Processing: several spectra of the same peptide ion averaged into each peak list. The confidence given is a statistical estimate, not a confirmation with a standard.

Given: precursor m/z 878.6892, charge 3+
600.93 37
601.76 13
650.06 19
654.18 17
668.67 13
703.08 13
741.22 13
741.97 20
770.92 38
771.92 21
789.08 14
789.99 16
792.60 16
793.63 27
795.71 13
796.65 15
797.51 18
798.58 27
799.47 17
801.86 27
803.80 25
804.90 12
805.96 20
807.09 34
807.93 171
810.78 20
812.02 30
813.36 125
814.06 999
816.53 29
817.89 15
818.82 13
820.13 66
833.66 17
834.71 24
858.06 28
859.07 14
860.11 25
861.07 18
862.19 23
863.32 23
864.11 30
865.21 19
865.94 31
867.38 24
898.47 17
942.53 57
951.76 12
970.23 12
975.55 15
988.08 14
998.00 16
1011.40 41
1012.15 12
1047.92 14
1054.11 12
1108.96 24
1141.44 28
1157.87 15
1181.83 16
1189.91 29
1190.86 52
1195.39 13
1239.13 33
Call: (+28.03)-EYGFEEDK(+28.03)S(+79.97)DS(+79.97)EDENDVVRK(+28.03), probability 0.85
Molecular formula: C105H162N26O49P2
Calculated monoisotopic mass: 2633.0459 Da
Bonds covered: 1 of 19
Peaks accounted for: y10-98(2+) (600.93), b12-18(2+) (807.93), y19-98(2+) (1189.91), y19(2+) (1239.13)

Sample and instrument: The sample was obtained from Arabidopsis thaliana. Which fragmentation method? CID. Fragment m/z values are accurate only to about 0.5.